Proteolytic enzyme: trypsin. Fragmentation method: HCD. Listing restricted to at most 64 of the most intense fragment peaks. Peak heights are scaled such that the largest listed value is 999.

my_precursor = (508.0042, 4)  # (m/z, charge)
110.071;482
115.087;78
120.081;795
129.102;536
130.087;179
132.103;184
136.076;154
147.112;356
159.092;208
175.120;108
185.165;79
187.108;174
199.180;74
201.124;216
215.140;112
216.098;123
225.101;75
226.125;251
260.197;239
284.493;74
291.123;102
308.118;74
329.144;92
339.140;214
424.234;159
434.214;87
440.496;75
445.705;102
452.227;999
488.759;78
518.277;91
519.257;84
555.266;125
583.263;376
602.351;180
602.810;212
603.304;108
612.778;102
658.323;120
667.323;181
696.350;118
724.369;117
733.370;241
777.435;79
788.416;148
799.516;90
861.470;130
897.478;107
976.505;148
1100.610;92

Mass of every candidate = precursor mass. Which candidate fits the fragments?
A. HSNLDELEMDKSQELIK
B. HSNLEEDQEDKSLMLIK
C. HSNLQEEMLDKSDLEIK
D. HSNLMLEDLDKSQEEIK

D - HSNLMLEDLDKSQEEIK. Counting the matched b and y ions gives 5 for A, 5 for B, 5 for C and 14 for D.

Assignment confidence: 0.99
Fragment matches: 110.071 [immonium H], 129.102 [y1-H2O], 130.087 [y1-NH3], 147.112 [y1], 216.098 [internal-SQ], 225.101 [b2], 260.197 [y2], 339.140 [b3], 424.234 [a4], 434.214 [b4-H2O], 452.227 [b4], 488.759 [y8++], 518.277 [y4], 583.263 [b5], 602.810 [y10++], 658.323 [y11-H2O++], 667.323 [y11++], 696.350 [b6], 733.370 [y6], 861.470 [y7], 976.505 [y8]